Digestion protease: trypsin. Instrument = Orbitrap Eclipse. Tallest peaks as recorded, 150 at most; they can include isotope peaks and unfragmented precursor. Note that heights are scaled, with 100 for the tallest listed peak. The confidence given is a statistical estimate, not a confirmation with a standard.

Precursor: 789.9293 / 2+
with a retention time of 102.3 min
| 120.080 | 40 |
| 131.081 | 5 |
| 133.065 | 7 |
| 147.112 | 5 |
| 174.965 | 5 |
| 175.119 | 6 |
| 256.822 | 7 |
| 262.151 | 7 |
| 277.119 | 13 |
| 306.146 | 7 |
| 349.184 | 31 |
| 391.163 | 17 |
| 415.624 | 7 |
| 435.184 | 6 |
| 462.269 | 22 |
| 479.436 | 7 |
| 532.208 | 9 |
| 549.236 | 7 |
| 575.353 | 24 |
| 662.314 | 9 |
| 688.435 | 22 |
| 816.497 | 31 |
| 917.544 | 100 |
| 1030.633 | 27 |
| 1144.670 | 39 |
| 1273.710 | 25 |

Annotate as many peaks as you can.
175.119 = y1+; 262.151 = y2+; 349.184 = y3+; 462.269 = y4+; 575.353 = y5+; 688.435 = y6+; 816.497 = y7+; 917.544 = y8+; 1030.633 = y9+; 1144.670 = y10+; 1273.710 = y11+; 306.146 = b3+; 435.184 = b4+; 549.236 = b5+; 662.314 = b6+; 532.208 = b5-NH3+; 131.081 = a2+; 277.119 = internal FE; 391.163 = internal FEN; 120.080 = imm(F)

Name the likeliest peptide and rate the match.
SAFENLTQLLISSR
Match confidence: very high

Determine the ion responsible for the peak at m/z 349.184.
For m/z 349.184, the assignment is y3+: the last 3 residues (SSR), charge 1+.